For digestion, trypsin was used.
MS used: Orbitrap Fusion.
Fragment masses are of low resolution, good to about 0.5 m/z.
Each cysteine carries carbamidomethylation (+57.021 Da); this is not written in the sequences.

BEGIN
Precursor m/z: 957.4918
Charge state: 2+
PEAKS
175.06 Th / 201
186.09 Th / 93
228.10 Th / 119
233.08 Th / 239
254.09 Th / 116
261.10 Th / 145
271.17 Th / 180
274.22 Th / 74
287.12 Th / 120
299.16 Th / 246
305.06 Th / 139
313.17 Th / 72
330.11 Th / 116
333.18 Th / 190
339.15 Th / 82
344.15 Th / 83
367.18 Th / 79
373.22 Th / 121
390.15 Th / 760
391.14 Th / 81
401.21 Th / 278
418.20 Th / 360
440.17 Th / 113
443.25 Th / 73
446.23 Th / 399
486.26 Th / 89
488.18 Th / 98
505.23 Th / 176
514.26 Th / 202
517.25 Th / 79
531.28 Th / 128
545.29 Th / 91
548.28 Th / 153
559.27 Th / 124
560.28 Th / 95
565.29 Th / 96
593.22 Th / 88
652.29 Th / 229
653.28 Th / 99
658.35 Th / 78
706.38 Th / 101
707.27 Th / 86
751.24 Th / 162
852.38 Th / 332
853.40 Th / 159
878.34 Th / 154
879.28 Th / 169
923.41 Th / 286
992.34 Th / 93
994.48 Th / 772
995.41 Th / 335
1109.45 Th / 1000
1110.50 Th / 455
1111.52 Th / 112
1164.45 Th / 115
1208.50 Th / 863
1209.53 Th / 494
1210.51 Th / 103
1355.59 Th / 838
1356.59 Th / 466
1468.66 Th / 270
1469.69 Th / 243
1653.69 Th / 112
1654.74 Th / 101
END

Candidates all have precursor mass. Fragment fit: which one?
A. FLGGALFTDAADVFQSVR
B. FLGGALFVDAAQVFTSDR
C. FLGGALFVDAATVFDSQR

C, namely FLGGALFVDAATVFDSQR. Totals of matched b and y ions: 11 for A, 13 for B and 17 for C.

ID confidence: very high
Annotation: y1 175.06 | a2 233.08 | b2 261.10 | y3-NH3 373.22 | y3 390.15 | y3 isotope 391.14 | a5 418.20 | b5 446.23 | y4-NH3 488.18 | y4 505.23 | a6 531.28 | b6 559.27 | y5 652.29 | y5 isotope 653.28 | b7 706.38 | y6 751.24 | y7 852.38 | y7 isotope 853.40 | y8 923.41 | y9 994.48 | y9 isotope 995.41 | y10 1109.45 | y10 isotope 1110.50 | y11 1208.50 | y11 isotope 1209.53 | y12 1355.59 | y12 isotope 1356.59 | y13 1468.66 | y13 isotope 1469.69 | y16 1653.69 | y16 isotope 1654.74